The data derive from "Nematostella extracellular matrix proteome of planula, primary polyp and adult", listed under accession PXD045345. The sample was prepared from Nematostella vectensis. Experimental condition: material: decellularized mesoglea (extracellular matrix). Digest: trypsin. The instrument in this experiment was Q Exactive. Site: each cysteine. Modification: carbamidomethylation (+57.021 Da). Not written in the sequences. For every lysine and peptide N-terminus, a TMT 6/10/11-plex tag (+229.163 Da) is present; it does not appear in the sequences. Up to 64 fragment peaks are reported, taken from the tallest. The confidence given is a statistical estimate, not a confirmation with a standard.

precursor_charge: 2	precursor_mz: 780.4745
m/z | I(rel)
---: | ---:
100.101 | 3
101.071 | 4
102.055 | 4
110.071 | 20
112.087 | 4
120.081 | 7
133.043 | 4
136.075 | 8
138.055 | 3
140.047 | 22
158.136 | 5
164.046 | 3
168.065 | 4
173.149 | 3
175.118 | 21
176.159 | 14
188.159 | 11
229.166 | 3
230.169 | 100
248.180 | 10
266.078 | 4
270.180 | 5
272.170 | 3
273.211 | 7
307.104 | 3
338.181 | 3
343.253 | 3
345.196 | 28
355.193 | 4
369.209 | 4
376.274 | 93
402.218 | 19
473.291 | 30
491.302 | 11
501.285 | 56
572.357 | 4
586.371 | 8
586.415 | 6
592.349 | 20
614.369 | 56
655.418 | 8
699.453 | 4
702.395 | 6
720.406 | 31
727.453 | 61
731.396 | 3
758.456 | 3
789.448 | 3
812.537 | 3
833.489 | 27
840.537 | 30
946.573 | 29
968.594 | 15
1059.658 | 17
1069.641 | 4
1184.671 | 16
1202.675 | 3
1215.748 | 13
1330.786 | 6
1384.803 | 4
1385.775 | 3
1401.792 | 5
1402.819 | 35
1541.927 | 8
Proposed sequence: DGVILIQTDK (firm)
PTMs: only the fixed ones; Molecular formula: C64[13C]8H124N14[15N]2O21; Cleavages seen: 9 of 9; Protein's organism: Nematostella vectensis; Stretches of unproven order: none
Interpreted peaks:
101.071 → imm Q
230.169 → intact tag
270.180 → internal GVI
345.196 → b1
376.274 → y1
402.218 → b2
473.291 → a3
491.302 → y2
501.285 → b3
586.371 → a4
592.349 → y3
614.369 → b4
699.453 → a5
702.395 → y4-H2O
720.406 → y4
727.453 → b5
812.537 → a6
833.489 → y5
840.537 → b6
946.573 → y6
968.594 → b7
1059.658 → y7
1069.641 → b8
1184.671 → b9
1215.748 → y9